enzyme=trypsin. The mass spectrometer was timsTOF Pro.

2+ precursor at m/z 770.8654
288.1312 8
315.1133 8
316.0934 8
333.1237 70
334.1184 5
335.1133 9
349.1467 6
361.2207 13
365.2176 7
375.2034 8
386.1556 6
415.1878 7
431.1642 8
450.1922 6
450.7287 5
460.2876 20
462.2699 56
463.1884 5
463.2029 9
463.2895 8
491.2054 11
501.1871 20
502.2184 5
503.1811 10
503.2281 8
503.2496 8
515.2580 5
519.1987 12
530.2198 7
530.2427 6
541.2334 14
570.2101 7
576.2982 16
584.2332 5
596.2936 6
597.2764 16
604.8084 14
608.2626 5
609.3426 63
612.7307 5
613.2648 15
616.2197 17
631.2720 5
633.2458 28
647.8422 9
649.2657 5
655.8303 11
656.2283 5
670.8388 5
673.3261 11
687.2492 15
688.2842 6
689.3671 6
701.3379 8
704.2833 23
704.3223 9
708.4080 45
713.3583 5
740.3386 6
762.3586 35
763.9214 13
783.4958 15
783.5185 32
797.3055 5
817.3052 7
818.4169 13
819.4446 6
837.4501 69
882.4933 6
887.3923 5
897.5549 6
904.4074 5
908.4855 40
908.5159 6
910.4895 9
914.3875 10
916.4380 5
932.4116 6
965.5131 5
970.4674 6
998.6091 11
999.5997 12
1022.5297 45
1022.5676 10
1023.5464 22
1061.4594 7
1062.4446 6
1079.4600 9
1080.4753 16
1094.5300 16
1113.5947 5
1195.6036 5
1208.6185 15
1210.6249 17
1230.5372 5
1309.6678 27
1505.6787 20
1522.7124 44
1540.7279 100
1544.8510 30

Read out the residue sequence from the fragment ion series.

Taking the precursor at m/z 770.8654 with its charge of 2+, we get a neutral mass of 1539.716 Da.

y series, read from the C-terminus, starting from water plus a proton (19.018):
y? 365.2176: +346.1998 = a gap of unknown composition
y? 462.2699: +97.0523 = P
y? 609.3426: +147.0727 = F
y? 708.4080: +99.0654 = V
y? 837.4501: +129.0421 = E
y? 908.4855: +71.0354 = A
y? 1022.5297: +114.0442 = N
y? 1208.6185: +186.0888 = W
y? 1309.6678: +101.0493 = T
Going from the last y ion to the whole peptide (MH+): 231.06 = a gap (could be A + C(+57.02), in either order)

b ions: N-terminus first, starting mass one proton (1.007):
b? 333.1237: +332.1164 = a gap of unknown composition
b? 519.1987: +186.0750 = W
b? 633.2458: +114.0471 = N
b? 704.2833: +71.0375 = A
b? 1079.4600: +375.1767 = a gap of unknown composition

Partial sequence: [231.06 Da]TWNAEVFP[346.1998 Da].

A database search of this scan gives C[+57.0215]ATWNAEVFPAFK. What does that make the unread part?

231.06 = C[+57.0215]A (calculated 231.068)
346.1998 = AFK (calculated 346.200)
The peptide's calculated mass is 1539.718 Da.

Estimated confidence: very strong, 99%
Annotated peaks:
| m/z | ion |
|---|---|
| 365.2176 | y3 |
| 462.2699 | y4 |
| 609.3426 | y5 |
| 708.4080 | y6 |
| 837.4501 | y7 |
| 908.4855 | y8 |
| 1022.5297 | y9 |
| 1208.6185 | y10 |
| 604.8084 | y10++ |
| 1309.6678 | y11 |
| 333.1237 | b3 |
| 519.1987 | b4 |
| 633.2458 | b5 |
| 704.2833 | b6 |
| 1079.4600 | b9 |
| 819.4446 | y7-H2O |
| 503.2496 | y9-NH3++ |
| 596.2936 | y10-NH3++ |
| 315.1133 | b3-H2O |
| 501.1871 | b4-H2O |
| 616.2197 | b5-NH3 |
| 687.2492 | b6-NH3 |
| 914.3875 | b8-H2O |
| 1061.4594 | b9-H2O |
| 1062.4446 | b9-NH3 |
| 1230.5372 | b11-NH3 |
| 491.2054 | a4 |
| 762.3586 | precursor-NH3++ |
| 1540.7279 | precursor |